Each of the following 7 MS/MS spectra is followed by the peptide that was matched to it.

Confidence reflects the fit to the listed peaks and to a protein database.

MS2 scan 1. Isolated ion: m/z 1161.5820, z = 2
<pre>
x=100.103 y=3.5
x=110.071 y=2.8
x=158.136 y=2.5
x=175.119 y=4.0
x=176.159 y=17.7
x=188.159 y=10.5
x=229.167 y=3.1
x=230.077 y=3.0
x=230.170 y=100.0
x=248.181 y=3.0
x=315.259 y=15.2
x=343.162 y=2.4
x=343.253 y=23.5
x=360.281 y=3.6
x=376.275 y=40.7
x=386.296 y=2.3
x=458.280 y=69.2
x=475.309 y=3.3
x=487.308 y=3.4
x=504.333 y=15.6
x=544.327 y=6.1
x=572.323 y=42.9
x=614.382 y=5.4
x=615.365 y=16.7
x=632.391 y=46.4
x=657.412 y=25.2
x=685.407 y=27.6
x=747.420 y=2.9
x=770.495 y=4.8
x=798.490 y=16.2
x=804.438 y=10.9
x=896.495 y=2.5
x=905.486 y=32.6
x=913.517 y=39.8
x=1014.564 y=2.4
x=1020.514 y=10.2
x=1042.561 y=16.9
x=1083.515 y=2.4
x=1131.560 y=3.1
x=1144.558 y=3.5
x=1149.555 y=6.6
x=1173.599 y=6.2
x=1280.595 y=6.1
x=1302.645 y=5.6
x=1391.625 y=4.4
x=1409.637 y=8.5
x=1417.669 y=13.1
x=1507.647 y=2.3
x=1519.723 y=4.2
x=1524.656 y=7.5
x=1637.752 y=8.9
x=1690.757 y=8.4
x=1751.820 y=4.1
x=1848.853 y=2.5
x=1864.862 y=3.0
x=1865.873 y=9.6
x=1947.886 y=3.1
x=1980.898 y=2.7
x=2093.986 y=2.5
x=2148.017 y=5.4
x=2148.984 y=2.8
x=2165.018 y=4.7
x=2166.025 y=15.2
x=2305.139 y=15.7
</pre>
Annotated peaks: 230.077 DN internal, 230.170 whole tag, 315.259 a1, 343.162 DNI internal, 343.253 b1, 376.275 y1, 458.280 b2, 487.308 y2-NH3, 504.333 y2, 544.327 a3, 572.323 b3, 614.382 y3-H2O, 615.365 y3-NH3, 632.391 y3, 657.412 a4, 685.407 b4, 747.420 y4, 770.495 a5, 798.490 b5, 804.438 y5, 896.495 b6-NH3, 905.486 y6, 913.517 b6, 1014.564 a7, 1020.514 y7, 1042.561 b7, 1149.555 y8, 1173.599 b8, 1280.595 y9, 1302.645 b9, 1391.625 y10-H2O, 1409.637 y10, 1417.669 b10, 1507.647 y11-NH3, 1524.656 y11, 1637.752 y12, 1690.757 b13, 1864.862 y14
Likeliest peptide: [TMT6plex]-LDNILDEMEDTGDQQK[TMT6plex]
Match confidence: 99%
Not ruled out: none
Explained intensity: 83%; Bond coverage: 15 of 15; Observed mass: 2321.149 Da; Order not shown by the fragments: none

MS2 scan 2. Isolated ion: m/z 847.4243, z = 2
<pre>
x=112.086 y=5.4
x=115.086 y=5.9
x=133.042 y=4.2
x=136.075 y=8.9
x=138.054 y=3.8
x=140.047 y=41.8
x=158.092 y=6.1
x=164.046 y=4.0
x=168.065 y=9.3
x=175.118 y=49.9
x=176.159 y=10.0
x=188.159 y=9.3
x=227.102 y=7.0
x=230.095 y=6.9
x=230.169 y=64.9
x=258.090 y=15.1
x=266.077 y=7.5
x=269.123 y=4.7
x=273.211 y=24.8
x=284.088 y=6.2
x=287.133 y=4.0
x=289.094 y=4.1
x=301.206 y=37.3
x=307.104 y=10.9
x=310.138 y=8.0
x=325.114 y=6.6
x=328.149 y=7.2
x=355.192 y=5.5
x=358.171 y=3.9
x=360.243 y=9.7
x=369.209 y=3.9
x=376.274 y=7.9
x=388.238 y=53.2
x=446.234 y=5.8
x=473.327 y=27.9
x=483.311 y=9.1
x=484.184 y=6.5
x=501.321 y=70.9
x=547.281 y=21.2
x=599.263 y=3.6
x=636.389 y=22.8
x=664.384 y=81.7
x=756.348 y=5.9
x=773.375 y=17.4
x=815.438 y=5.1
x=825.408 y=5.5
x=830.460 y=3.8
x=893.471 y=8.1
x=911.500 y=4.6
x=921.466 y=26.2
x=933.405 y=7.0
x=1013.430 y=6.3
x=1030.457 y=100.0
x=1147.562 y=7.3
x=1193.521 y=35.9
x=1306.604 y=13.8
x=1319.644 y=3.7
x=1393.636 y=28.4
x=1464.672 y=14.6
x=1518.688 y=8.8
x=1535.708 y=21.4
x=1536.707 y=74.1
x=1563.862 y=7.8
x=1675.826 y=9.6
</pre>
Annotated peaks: 112.086 imm R-NH3, 133.042 imm C(cam), 136.075 imm Y, 158.092 y1-NH3, 175.118 y1, 227.102 PE internal, 230.095 PC[Carbamidomethyl]-CO internal, 230.169 whole tag, 258.090 PC[Carbamidomethyl] internal, 273.211 a1, 287.133 y2-NH3, 301.206 b1, 310.138 PET-H2O internal, 328.149 PET internal, 358.171 y3-NH3, 360.243 a2, 388.238 b2, 446.234 y4, 473.327 a3, 483.311 b3-H2O, 484.184 PC[Carbamidomethyl]PE internal, 501.321 b3, 547.281 y5, 599.263 PETAAE internal, 636.389 a4, 664.384 b4, 756.348 y7-NH3, 773.375 y7, 893.471 a6, 921.466 b6, 933.405 y8, 1013.430 y9-NH3, 1030.457 y9, 1147.562 b8, 1193.521 y10, 1306.604 y11, 1319.644 b10, 1393.636 y12
Likeliest peptide: [TMT6plex]-ASLYPC[Carbamidomethyl]PETAAER
Match confidence: 99%
Not ruled out: none
Explained intensity: 74%; Bond coverage: 10 of 12; Observed mass: 1692.834 Da; Order not shown by the fragments: P7-E8, A11-E12

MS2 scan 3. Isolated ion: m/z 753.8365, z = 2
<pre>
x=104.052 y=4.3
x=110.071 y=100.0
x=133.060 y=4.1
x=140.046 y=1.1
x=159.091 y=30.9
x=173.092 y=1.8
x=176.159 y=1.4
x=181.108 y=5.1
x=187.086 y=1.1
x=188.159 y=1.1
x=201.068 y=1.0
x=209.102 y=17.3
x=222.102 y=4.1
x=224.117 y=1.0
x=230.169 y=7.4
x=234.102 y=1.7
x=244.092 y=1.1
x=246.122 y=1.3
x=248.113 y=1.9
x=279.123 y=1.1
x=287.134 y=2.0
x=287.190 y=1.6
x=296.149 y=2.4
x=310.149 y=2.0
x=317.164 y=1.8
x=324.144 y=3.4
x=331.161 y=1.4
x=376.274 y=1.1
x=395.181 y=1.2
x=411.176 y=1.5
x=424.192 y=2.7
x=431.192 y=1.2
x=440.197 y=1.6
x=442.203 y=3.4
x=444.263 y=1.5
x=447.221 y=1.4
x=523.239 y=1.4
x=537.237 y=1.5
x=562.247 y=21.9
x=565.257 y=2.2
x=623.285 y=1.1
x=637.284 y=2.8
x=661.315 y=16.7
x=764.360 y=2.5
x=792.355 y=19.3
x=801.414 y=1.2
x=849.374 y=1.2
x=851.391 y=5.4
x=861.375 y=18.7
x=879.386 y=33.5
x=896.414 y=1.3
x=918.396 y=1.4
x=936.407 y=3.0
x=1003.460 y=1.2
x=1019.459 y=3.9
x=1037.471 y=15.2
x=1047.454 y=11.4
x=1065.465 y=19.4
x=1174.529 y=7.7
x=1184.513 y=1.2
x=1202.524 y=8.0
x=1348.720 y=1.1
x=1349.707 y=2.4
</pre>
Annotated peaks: 104.052 imm M, 110.071 imm H, 133.060 y1, 159.091 imm W, 173.092 AT internal, 181.108 HA-CO internal, 209.102 HA internal, 230.169 whole tag, 287.134 y3-H2O, 287.190 b1, 296.149 WH-CO internal, 310.149 HAT internal, 324.144 WH internal, 395.181 WHA internal, 411.176 SWH internal, 424.192 y4-H2O, 442.203 y4, 447.221 b2, 562.247 b3, 637.284 b9(2+), 661.315 b4, 764.360 a5, 792.355 b5, 851.391 a6, 861.375 b6-H2O, 879.386 b6, 1037.471 a7, 1047.454 b7-H2O, 1065.465 b7, 1174.529 a8, 1184.513 b8-H2O, 1202.524 b8
Likeliest peptide: [TMT6plex]-GC[Carbamidomethyl]DVMSWHATN
Match confidence: 99%
Not ruled out: none
Explained intensity: 88%; Bond coverage: 10 of 10; Observed mass: 1505.658 Da; Order not shown by the fragments: none

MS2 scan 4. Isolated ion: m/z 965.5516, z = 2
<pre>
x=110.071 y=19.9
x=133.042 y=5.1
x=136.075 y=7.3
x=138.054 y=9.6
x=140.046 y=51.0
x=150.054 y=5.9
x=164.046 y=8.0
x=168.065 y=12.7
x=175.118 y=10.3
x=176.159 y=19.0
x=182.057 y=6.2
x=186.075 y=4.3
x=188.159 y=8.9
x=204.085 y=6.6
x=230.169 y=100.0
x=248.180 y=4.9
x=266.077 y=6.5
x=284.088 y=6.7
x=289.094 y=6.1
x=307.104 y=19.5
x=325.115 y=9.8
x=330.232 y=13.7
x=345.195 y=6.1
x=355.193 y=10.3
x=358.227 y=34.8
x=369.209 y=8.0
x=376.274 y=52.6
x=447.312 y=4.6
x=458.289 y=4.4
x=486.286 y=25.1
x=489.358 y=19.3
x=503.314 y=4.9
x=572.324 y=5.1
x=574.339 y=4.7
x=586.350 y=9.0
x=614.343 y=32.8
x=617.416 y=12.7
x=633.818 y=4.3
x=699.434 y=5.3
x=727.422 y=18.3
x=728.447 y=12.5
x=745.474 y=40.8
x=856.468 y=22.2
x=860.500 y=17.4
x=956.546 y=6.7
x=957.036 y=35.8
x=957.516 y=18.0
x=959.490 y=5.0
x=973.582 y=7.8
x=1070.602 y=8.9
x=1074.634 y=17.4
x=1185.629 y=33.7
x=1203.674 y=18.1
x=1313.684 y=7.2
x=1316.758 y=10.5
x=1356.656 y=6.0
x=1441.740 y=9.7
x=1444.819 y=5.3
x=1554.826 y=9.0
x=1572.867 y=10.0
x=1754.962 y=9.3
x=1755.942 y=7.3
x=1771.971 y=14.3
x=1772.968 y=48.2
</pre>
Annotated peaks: 230.169 whole tag, 330.232 a1, 358.227 b1, 376.274 y1, 458.289 a2, 486.286 b2, 489.358 y2, 586.350 a3, 614.343 b3, 617.416 y3, 699.434 a4, 727.422 b4, 728.447 y4-NH3, 745.474 y4, 856.468 b5, 860.500 y5, 956.546 p-H2O(2+), 957.036 p-NH3(2+), 957.516 b6, 973.582 y6, 1070.602 b7, 1074.634 y7, 1185.629 b8, 1203.674 y8, 1313.684 b9, 1316.758 y9, 1441.740 b10, 1444.819 y10, 1554.826 b11, 1572.867 y11
Likeliest peptide: [TMT6plex]-QQQIETLDQQLK[TMT6plex]
Match confidence: 99%
Not ruled out: none
Explained intensity: 63%; Bond coverage: 11 of 11; Observed mass: 1929.089 Da; Order not shown by the fragments: none

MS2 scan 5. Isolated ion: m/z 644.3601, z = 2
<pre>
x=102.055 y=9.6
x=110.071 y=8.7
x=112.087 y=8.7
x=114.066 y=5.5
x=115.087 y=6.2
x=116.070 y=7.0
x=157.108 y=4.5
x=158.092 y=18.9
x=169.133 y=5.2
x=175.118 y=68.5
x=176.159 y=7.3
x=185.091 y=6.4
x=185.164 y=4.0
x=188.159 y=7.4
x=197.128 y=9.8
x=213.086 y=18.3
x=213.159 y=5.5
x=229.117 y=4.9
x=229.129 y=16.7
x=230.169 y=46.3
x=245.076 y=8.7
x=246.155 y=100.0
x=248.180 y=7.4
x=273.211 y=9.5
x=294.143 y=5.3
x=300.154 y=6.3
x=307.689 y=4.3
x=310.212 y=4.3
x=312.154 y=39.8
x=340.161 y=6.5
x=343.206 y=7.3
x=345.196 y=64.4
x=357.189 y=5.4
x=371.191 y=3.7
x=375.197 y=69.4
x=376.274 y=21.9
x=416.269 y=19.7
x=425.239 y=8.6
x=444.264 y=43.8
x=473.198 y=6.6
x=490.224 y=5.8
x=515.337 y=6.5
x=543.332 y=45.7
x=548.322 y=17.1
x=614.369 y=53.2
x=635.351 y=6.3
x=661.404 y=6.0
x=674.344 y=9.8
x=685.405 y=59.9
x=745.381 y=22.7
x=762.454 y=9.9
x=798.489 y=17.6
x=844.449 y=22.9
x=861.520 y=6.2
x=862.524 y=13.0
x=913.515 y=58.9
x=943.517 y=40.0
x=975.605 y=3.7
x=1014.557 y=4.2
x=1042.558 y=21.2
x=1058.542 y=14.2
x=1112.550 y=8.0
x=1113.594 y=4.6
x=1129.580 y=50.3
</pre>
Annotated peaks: 102.055 imm E, 112.087 imm R-NH3, 157.108 y1-H2O, 158.092 y1-NH3, 175.118 y1, 229.117 LD internal, 229.129 y2-NH3, 230.169 whole tag, 245.076 DE internal, 246.155 y2, 300.154 ALD internal, 345.196 b1, 357.189 y3-H2O, 371.191 AALD internal, 375.197 y3, 416.269 a2, 444.264 b2, 473.198 y4-NH3, 490.224 y4, 515.337 a3, 543.332 b3, 614.369 b4, 635.351 p-H2O(2+), 674.344 y6, 685.405 b5, 745.381 y7, 798.489 b6, 844.449 y8, 913.515 b7, 943.517 y9, 1014.557 a8, 1042.558 b8, 1113.594 b9
Likeliest peptide: [TMT6plex]-DVVAALDEAR
Match confidence: 99%
Not ruled out: none
Explained intensity: 73%; Bond coverage: 9 of 9; Observed mass: 1286.706 Da; Order not shown by the fragments: none

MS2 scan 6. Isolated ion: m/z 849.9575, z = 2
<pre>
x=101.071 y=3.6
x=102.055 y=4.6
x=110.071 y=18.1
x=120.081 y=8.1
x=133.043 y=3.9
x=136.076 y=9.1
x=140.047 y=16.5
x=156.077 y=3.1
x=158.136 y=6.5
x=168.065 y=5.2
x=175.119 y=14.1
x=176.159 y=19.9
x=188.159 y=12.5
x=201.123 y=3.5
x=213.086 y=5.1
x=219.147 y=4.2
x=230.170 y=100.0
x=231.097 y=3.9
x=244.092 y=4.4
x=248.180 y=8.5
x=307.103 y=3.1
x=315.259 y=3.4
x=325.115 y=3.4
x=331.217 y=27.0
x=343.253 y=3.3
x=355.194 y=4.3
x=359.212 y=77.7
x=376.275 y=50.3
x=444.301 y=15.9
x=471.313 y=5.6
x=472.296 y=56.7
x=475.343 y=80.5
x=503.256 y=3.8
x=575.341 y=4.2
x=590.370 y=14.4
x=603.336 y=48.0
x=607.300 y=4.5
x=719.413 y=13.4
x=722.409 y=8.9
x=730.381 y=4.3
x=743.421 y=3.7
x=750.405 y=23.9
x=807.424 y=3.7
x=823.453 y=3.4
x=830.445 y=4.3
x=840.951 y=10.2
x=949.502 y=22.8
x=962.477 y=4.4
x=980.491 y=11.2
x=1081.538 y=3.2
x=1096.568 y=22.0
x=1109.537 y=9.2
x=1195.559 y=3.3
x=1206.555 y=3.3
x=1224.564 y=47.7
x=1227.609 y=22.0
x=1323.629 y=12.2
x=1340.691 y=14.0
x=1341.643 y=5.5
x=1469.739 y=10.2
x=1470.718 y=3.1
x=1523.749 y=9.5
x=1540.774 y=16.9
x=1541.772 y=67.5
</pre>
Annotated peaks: 102.055 imm E, 120.081 imm F, 213.086 TE-H2O internal, 230.170 whole tag, 231.097 TE internal, 331.217 a1, 359.212 b1, 376.275 y1, 444.301 a2, 472.296 b2, 475.343 y2, 575.341 a3, 590.370 y3, 603.336 b3, 719.413 y4, 722.409 a4, 750.405 b4, 830.445 y5-H2O, 840.951 p-H2O(2+), 949.502 y6, 962.477 b6-H2O, 980.491 b6, 1081.538 a7, 1096.568 y7, 1109.537 b7, 1206.555 b8-H2O, 1224.564 b8, 1227.609 y8, 1323.629 b9, 1340.691 y9
Likeliest peptide: [TMT6plex]-EIMFTEEDVK[TMT6plex]
Match confidence: 99%
Not ruled out: none
Explained intensity: 71%; Bond coverage: 8 of 9; Observed mass: 1697.900 Da; Order not shown by the fragments: T5-E6

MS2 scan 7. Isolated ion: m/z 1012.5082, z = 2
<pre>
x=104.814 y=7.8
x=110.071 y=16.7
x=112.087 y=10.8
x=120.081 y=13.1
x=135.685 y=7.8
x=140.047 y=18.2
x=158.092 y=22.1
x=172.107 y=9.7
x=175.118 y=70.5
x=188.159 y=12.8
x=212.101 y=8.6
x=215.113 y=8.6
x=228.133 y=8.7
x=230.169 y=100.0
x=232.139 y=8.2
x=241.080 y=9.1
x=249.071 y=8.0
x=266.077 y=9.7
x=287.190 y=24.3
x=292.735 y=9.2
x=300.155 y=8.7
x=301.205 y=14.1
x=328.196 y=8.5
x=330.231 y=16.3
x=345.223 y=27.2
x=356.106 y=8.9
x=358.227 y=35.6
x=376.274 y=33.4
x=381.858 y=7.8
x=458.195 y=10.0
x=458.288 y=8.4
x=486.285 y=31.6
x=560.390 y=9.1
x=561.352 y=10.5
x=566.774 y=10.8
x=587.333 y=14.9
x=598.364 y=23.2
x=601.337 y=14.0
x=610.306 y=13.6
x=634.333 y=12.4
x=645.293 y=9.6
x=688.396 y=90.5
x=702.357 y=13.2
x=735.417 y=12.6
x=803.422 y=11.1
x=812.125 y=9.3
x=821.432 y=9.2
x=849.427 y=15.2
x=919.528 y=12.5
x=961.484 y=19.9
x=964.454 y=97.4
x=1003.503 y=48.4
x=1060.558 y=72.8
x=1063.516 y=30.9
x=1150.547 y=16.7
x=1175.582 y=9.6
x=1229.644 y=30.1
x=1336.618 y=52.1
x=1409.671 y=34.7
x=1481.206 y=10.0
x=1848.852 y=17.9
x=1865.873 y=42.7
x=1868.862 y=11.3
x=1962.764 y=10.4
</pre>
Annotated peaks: 112.087 imm R-NH3, 120.081 imm F, 158.092 y1-NH3, 175.118 y1, 215.113 y2-NH3, 230.169 whole tag, 232.139 y2, 287.190 b1, 300.155 ADL internal, 328.196 y3-NH3, 330.231 a2, 345.223 y3, 358.227 b2, 458.288 a3, 486.285 b3, 688.396 y6, 702.357 b5, 803.422 y7, 821.432 a6, 849.427 b6, 961.484 y9, 964.454 b7, 1003.503 p-H2O(2+), 1060.558 y10, 1063.516 b8, 1150.547 b9, 1175.582 y11, 1336.618 b11
Likeliest peptide: [TMT6plex]-GAQESFDVSADLTELGR
Match confidence: 99%
Not ruled out: none
Explained intensity: 63%; Bond coverage: 13 of 16; Observed mass: 2023.002 Da; Order not shown by the fragments: E4-S5, L12-E14

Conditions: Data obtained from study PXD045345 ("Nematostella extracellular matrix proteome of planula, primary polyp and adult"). Species: Nematostella vectensis. Protein digestion was performed with trypsin. Source instrument: Q Exactive.